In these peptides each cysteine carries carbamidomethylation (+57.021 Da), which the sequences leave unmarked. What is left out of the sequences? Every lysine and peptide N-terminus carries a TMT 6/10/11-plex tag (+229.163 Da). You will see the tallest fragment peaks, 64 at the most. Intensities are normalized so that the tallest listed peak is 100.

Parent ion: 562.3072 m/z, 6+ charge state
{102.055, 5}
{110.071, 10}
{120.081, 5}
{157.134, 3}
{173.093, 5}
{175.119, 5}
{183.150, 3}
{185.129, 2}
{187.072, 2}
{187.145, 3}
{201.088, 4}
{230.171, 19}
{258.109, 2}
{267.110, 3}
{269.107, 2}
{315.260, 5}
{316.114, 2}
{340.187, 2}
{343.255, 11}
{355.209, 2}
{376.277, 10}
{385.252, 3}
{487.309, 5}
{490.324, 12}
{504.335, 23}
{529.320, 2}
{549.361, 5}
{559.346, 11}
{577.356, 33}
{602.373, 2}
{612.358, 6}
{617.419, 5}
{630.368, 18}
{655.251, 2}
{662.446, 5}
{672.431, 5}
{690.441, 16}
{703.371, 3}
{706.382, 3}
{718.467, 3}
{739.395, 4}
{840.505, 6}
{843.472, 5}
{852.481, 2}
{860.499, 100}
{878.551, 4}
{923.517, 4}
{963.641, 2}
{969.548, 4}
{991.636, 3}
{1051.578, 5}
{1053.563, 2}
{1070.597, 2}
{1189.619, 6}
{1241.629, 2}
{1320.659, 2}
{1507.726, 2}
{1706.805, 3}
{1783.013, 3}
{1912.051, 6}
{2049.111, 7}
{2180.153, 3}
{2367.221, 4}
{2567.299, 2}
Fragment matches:
m/z 175.119: y1+ +R
m/z 860.499: y5+
m/z 1241.629: y8+ +HED
m/z 1783.013: y11+ +AIK
m/z 1912.051: y12+ +E
m/z 2049.111: y13+ +H
m/z 2180.153: y14+ +M
m/z 343.255: b1+ +I
m/z 490.324: b2+ +F
m/z 577.356: b3+ +S
m/z 690.441: b4+ +I
m/z 843.472: y5-NH3+
m/z 559.346: b3-H2O+
m/z 672.431: b4-H2O+
m/z 315.260: a1+
m/z 549.361: a3+
m/z 662.446: a4+
m/z 157.134: int IA-CO
m/z 173.093: int AE-CO
m/z 185.129: int IA
m/z 187.072: int EG
m/z 201.088: int AE
m/z 258.109: int AEG
m/z 267.110: int HE
m/z 269.107: int MH
m/z 316.114: int EGE
m/z 739.395: int KHED
m/z 102.055: immonium E
m/z 110.071: immonium H
m/z 120.081: immonium F
m/z 230.171: intact tag
Likeliest peptide: IFSIIAEGEMHEAIKHEDPCAKR
Posterior probability: 0.99
Other candidates: none found
Chemical formula: C140[13C]12H245N36[15N]3O42S2
Theoretical neutral mass: 3367.7989 Da
Error: +0.2 ppm
Backbone bonds with an ion: 11 of 22
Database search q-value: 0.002
Protein: Importin-5 (IPO5, O00410)
Location: 1038-1060
Taxon: Homo sapiens
Precursor neutral mass: 3367.800 Da

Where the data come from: Material from Homo sapiens was analysed. Sample details: strain: iPSC line with NKX2-1 GFP and SFTPC tdTomato reporters; material: iPSC-derived alveolar epithelial type 2 cells; genotype: doxycycline-inducible KRAS G12D in AAVS1; extract: whole proteome; tmt mix: doxycycline vs vehicle. For digestion, trypsin was used. Measured on Q Exactive HF-X. Where isotope peaks gave a fragment's charge, it was converted to its singly charged m/z.